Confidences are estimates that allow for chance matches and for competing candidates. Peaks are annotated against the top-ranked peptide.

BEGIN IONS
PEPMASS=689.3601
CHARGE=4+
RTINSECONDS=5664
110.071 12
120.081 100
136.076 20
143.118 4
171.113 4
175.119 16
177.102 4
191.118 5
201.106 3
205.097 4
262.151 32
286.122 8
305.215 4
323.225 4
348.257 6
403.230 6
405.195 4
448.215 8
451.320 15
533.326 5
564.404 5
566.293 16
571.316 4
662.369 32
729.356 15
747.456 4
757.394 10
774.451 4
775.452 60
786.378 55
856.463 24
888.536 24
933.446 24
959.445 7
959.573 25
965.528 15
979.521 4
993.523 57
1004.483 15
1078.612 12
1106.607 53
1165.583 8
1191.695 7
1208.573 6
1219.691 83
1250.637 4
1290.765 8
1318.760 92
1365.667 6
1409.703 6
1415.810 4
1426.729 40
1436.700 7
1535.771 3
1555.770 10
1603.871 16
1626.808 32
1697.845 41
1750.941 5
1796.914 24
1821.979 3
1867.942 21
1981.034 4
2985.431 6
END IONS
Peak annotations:
F immonium 120.081
b8 1318.760
b7 1219.691
b5 993.523
y6 786.378
b6 1106.607
b4 856.463
y7 933.446
Y immonium 136.076
y4 566.293
b11 1603.871
y1 175.119
y5 729.356
y8 1004.483
a5 965.528
H immonium 110.071
a6 1078.612
b3 757.394
a8 1290.765
internal PMG 286.122
a7 1191.695
y10 1208.573
y3 403.230
b12 1750.941
internal GF-CO 177.102
b2 571.316
cleaved tag 305.215
b9 1415.810
internal GF 205.097
b13 1821.979
Best hit: (tmtpro)-EHWVHILVPMGFAFGYYLDR
Confidence: almost certain
Chemical formula: C127[13C]7H189N29[15N]2O30S | Monoisotopic mass: 2753.4113 Da | Precursor error: +0.0 ppm | Backbone bonds with an ion: 17 of 19 | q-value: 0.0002 | Protein match: NADH dehydrogenase [ubiquinone] 1 beta subcomplex subunit 1 (Ndufb1, P0DN35) | Organism: Rattus norvegicus

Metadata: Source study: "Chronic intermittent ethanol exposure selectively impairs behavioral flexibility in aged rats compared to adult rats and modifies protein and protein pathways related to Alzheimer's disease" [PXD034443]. Sample origin: Rattus norvegicus. Sample conditions: material: hippocampus; time: aged (70 weeks old at start); tmt mix: ethanol gavage and water gavage rats; fraction: 1. The digest was prepared with trypsin. Spectra were acquired on Q Exactive HF.